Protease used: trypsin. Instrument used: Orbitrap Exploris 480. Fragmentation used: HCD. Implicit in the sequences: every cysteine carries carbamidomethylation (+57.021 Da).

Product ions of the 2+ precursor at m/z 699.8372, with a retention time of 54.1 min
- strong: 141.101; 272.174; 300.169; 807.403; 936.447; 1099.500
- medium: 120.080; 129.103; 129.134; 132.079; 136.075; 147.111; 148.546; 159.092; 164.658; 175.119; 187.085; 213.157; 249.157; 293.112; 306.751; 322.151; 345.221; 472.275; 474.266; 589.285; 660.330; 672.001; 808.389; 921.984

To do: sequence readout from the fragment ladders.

With m/z 699.8372 and charge 2+, the precursor has a neutral mass of 1397.660 Da.

y ladder (C-terminus first), start = water + proton (19.018):
y1 175.119: +156.101 = R
y3 345.221: +170.102 = tentatively A + V, or G + L/I, order unknown
y4 474.266: +129.045 = E
y5 589.285: +115.019 = D
y6 660.330: +71.045 = A
y7 807.403: +147.073 = F
y8 936.447: +129.044 = E
y9 1099.500: +163.053 = Y
What remains between the final y ion and the whole peptide (MH+)? 299.17 = tentatively L/I + W, order unknown

Together the steps give [299.17]YEFADE[170.102]R, with each open stretch written as its mass.

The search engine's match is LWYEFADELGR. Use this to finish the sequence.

- LW: calculated 299.163, observed 299.17
- LG: calculated 170.106, observed 170.102
Its calculated mass is 1397.662 Da, and the precursor gives 1397.660.

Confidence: confident
Ion assignments: F immonium 120.08, Y immonium 136.08, W immonium 159.09, y1 175.12, a2 272.17, internal YE 293.11, b2 300.17, y6-NH3²⁺ 322.15, y3 345.22, y4 474.27, y5 589.29, y6 660.33, y7 807.40, y8 936.45, y9 1099.50